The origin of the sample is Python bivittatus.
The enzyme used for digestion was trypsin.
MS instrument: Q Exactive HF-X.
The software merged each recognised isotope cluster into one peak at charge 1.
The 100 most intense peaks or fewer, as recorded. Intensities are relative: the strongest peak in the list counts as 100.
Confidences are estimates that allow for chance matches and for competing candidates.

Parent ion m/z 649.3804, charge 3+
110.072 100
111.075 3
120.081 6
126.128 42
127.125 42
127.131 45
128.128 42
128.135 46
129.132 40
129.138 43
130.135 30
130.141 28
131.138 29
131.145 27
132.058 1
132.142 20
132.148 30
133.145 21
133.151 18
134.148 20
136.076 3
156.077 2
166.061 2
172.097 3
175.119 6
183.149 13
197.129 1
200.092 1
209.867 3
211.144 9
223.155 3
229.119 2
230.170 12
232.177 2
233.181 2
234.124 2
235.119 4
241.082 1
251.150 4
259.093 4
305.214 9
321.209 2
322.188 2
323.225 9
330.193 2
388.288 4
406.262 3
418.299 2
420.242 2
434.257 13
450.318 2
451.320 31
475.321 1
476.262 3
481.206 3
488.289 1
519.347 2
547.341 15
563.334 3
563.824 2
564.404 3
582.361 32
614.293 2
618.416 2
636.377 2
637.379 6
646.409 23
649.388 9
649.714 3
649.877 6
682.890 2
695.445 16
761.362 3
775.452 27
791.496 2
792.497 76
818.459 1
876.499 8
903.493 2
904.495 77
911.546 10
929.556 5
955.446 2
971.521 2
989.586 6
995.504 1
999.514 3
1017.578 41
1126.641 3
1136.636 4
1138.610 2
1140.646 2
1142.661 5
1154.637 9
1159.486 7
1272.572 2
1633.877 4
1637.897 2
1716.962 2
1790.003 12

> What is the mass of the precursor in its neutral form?
It is 1945.119 Da, since (m/z − 1.00728) × 3 gives that value.

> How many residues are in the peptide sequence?
11 residues long.

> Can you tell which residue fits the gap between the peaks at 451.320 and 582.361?
Subtraction gives 131.041, which matches the residue mass of methionine (M) (131.040).

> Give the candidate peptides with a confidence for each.
- (tmtpro)-ELVEELHPLMK(tmtpro), probability 99%

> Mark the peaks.
y(1) (451.320); y(2) (582.361); y(3) (695.445); y(4) (792.497); y(5) (929.556); b(1) (434.257); b(2) (547.341); b(3) (646.409); b(4) (775.452); b(5) (904.495); b(6) (1017.578); b(7) (1154.637); b(9)++ (682.890); b(7)-H2O (1136.636); a(1) (406.262); a(2) (519.347); a(3) (618.416); a(5) (876.499); a(6) (989.586); a(7) (1126.641); int. PL-CO (183.149); int. PL (211.144); int. LH-CO (223.155); int. VE (229.119); int. HP (235.119); int. EE-H2O (241.082); int. LH (251.150); int. EE (259.093); immonium H (110.072); tag ion (305.214); tag reporter (126.128); tag reporter (127.125); tag reporter (127.131); tag reporter (128.128); tag reporter (128.135); tag reporter (129.132); tag reporter (129.138); tag reporter (130.135); tag reporter (130.141); tag reporter (131.138); tag reporter (131.145); tag reporter (132.142); tag reporter (132.148); tag reporter (133.145); tag reporter (133.151); tag reporter (134.148); immonium H 13C (111.075)

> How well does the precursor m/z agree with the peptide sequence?
The calculated m/z equals 649.3807; accordingly, the error equals -0.5 ppm.

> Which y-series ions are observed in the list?
y1, y2, y3, y4 and y5.